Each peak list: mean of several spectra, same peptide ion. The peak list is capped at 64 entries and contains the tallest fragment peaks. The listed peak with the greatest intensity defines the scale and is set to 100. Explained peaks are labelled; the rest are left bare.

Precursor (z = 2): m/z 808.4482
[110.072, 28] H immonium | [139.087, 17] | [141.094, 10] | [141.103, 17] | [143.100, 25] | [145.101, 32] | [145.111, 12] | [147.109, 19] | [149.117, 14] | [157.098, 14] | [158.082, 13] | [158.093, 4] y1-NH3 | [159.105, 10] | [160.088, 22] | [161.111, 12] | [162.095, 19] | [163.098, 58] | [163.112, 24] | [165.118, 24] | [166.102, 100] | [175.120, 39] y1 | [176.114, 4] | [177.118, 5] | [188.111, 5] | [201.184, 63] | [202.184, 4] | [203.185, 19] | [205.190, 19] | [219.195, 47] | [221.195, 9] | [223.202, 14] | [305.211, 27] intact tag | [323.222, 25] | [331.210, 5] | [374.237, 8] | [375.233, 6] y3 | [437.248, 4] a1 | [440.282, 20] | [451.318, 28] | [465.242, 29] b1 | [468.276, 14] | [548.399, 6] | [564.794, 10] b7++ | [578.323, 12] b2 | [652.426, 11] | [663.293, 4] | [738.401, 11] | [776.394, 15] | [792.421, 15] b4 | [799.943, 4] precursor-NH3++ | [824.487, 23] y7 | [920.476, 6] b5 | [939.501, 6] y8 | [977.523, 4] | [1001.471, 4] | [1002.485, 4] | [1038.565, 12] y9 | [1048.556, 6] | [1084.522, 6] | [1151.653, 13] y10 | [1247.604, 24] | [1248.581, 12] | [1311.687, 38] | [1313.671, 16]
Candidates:
#1 [+304.2054]-C[+57.0215]IVDQHAITVR | high, 99%
Modifications: an iTRAQ 8-plex tag on the N-terminus and carbamidomethylation on C1; Monoisotopic mass: 1614.8819 Da; Intensity explained: 21%; Bond coverage: 8 of 10; Protein: Tryptophan--tRNA ligase (trpS, P00954); Protein positions: 40-50

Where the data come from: Sample: Escherichia coli. Fragmentation by HCD.